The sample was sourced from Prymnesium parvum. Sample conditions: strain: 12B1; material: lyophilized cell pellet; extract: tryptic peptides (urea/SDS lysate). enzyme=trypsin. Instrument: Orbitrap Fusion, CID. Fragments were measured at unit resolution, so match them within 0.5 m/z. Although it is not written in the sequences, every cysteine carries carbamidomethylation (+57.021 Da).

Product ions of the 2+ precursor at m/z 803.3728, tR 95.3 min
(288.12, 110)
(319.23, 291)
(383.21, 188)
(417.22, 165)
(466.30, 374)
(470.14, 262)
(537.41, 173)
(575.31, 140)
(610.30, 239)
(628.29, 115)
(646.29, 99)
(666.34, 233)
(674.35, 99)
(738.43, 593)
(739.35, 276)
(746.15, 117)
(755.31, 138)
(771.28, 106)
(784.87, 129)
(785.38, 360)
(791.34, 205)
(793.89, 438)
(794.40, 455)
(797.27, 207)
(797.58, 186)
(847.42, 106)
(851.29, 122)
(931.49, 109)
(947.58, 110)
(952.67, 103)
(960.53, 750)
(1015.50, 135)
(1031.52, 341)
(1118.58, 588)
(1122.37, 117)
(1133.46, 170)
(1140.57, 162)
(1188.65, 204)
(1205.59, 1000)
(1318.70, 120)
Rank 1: ESALSSAYMEAFTAK (confidence 99%)
Modified residues: none
Molecular formula: C70H108N16O25S
Precursor mass error: -5.1 ppm
Intensity explained: 59%
Backbone bonds with an ion: 9 of 14
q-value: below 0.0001
Taxon: Prymnesium parvum
Order not shown by the fragments: E1-A3, Y8-M9, T13-K15
Assigned peaks:
y(11): 1205.59
y(8): 960.53
y(10): 1118.58
precursor-H2O++: 794.40
y(4): 466.30
y(9): 1031.52
y(3): 319.23
b(5)-H2O: 470.14
y(6): 666.34
b(8)-H2O: 791.34
y(11)-NH3: 1188.65
b(4)-H2O: 383.21
y(5): 537.41
b(11): 1140.57
b(6): 575.31
y(12): 1318.70
b(7)-H2O: 628.29
b(3): 288.12
b(7): 646.29